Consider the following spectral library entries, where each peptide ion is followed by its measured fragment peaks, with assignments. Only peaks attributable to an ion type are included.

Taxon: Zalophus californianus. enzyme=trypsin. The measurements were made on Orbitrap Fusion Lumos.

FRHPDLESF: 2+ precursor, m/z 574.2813
102.055 9 imm(E)
120.081 29 imm(F)
166.086 49 y1
213.088 15 internal PD
253.119 41 y2
287.151 18 b2-NH3
304.178 22 b2
326.172 9 internal PDL
327.163 100 b5++
383.705 25 b6++
441.238 37 b3
448.226 25 b7++
491.742 10 b8++
653.319 69 b5
766.403 26 b6
867.452 23 a7
895.448 41 b7
964.471 8 b8-H2O
Confidence: confident, 99%

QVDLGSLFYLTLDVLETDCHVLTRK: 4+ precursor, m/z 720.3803
120.081 64 imm(F)
129.103 10 y1-H2O
136.076 100 imm(Y)
187.108 15 internal VD-CO
187.145 24 internal LT-CO
200.140 12 a2
215.104 14 internal VD
215.140 20 internal LT
328.188 15 internal VDL
330.168 30 internal TLD
429.238 12 internal TLDV
517.349 20 y4
536.785 11 y9++
582.292 11 b6-H2O
601.308 17 y10++
616.418 13 y5
657.849 30 y11++
695.376 19 b7-H2O
707.383 23 y12++
713.387 19 b7
753.477 10 y6
764.898 37 y13++
821.440 23 y14++
842.445 22 b8-H2O
856.485 24 y7
860.456 30 b8
871.964 33 y15++
928.504 14 y16++
971.513 18 y8
1005.509 10 b9-H2O
1023.522 11 b9
1072.562 38 y9
1201.606 43 y10
1314.688 29 y11
Confidence: confident, 99%

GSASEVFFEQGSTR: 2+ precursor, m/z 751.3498
101.071 4 imm(Q)
120.081 11 imm(F)
145.061 5 b2
159.077 3 internal SA
175.119 9 y1
198.088 13 b3-H2O
199.071 3 internal SE-H2O
217.082 11 internal SE
240.098 3 internal EQ-H2O
258.109 6 internal EQ
270.109 5 internal ASE-H2O
285.120 6 b4-H2O
288.120 4 internal ASE
303.131 3 b4
316.152 5 internal SEV
414.164 9 b5-H2O
420.222 11 y4
424.186 4 internal FFE
432.175 4 b5
513.233 5 b6-H2O
531.252 8 y5-NH3
548.282 17 y5
677.325 21 y6
824.393 50 y7
954.440 5 y8-NH3
971.463 100 y8
1070.532 45 y9
1181.559 3 y10-H2O
1199.576 14 y10
1286.607 10 y11
Confidence: confident, 99%

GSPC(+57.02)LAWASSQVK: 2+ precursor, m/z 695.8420
101.071 13 imm(Q)
129.102 24 y1-H2O
130.086 12 y1-NH3
133.043 10 imm(C(cam))
147.113 23 y1
230.096 44 internal PC(+57.02)-CO
246.128 11 internal C(+57.02)L-CO
246.182 18 y2
258.091 100 internal PC(+57.02)
274.122 12 internal C(+57.02)L
345.160 11 internal C(+57.02)LA
371.176 42 internal PC(+57.02)L
442.214 27 internal PC(+57.02)LA
461.273 25 y4
548.307 39 y5
568.254 12 b6-H2O
619.343 72 y6
623.820 25 y11++
805.424 93 y7
876.462 94 y8
989.547 65 y9
1149.579 36 y10
Confidence: confident, 99%

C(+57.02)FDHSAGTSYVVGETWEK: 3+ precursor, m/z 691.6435
110.071 9 imm(H)
129.102 9 y1-H2O
136.076 100 imm(Y)
147.113 14 y1
159.092 28 imm(W)
223.108 11 y3-NH3++
251.102 8 internal SY
276.156 15 y2
462.236 22 y3
473.182 12 b9-H2O++
560.198 9 b4
563.285 23 y4
647.227 12 b5
718.265 14 b6
749.349 90 y6
775.287 9 b7
848.418 69 y7
858.324 15 b8-H2O
876.334 11 b8
945.356 43 b9-H2O
947.488 16 y8
963.368 26 b9
1098.434 8 a10
1108.420 28 b10-H2O
1126.431 22 b10
1225.499 10 b11
Confidence: fairly confident, 90%